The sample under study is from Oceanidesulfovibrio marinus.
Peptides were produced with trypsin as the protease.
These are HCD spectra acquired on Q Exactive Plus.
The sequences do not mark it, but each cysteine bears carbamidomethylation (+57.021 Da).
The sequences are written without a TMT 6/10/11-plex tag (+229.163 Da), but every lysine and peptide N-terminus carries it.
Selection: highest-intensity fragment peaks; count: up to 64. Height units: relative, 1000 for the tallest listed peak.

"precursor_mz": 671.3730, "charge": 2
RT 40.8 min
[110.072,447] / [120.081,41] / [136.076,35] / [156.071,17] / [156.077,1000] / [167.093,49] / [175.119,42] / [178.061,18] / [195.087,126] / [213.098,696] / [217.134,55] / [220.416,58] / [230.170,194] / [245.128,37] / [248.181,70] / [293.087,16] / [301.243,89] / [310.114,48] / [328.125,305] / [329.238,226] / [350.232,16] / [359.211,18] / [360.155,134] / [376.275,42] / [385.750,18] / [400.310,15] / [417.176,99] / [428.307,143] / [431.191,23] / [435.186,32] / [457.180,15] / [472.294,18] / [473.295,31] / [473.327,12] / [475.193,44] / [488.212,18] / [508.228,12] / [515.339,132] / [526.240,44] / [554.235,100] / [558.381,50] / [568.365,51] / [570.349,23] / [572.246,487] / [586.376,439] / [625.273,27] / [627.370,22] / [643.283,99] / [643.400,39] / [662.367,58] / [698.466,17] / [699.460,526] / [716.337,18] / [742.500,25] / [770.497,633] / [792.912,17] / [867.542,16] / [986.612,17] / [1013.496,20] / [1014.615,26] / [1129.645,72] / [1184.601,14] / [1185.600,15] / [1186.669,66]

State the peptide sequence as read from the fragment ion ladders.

The precursor has m/z 671.3730 and charge 2+, which gives a neutral mass of 1340.731 Da.

Beginning at water plus a proton (19.018), read the y ions from the C-terminus:
y1 156.077: +137.059 = H
y2 213.098: +57.021 = G
y3 328.125: +115.027 = D
y4 475.193: +147.068 = F
y5 572.246: +97.053 = P
y6 643.283: +71.037 = A
y ion 1013.496: +370.213 = a gap of unknown composition
Intact peptide (MH+) less the final y ion: 328.24 = V with the terminal +229.16

b series from the N-terminal end, starting value H+ (1.007):
b1 329.238: +328.231 = V with the terminal +229.16
b2 428.307: +99.069 = V
b3 515.339: +87.032 = S
b4 586.376: +71.037 = A
b5 699.460: +113.084 = L/I
b6 770.497: +71.037 = A
b7 867.542: +97.045 = P
b8 1014.615: +147.073 = F
b9 1129.645: +115.030 = D
b10 1186.669: +57.024 = G
Taking water and the last b ion from MH+ leaves 137.06 = H

Match = VVSAIAPFDGH, mass (calc.) = 1340.729 Da. Caveat: nothing in these steps tells L from I.

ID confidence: 0.99
Labelled peaks: 110.072 (immonium H), 120.081 (immonium F), 156.077 (y1), 195.087 (y2-18), 213.098 (y2), 217.134 (internal PF-28), 230.170 (intact tag), 245.128 (internal PF), 301.243 (a1), 310.114 (y3-18), 328.125 (y3), 329.238 (b1), 360.155 (internal PFD), 400.310 (a2), 417.176 (internal PFDG), 428.307 (b2), 431.191 (internal APFD), 457.180 (y4-18), 475.193 (y4), 515.339 (b3), 554.235 (y5-18), 558.381 (a4), 568.365 (b4-18), 572.246 (y5), 586.376 (b4), 625.273 (y6-18), 643.283 (y6), 662.367 (p-18^2+), 699.460 (b5), 742.500 (a6), 770.497 (b6), 867.542 (b7), 1013.496 (y10), 1014.615 (b8), 1129.645 (b9), 1186.669 (b10)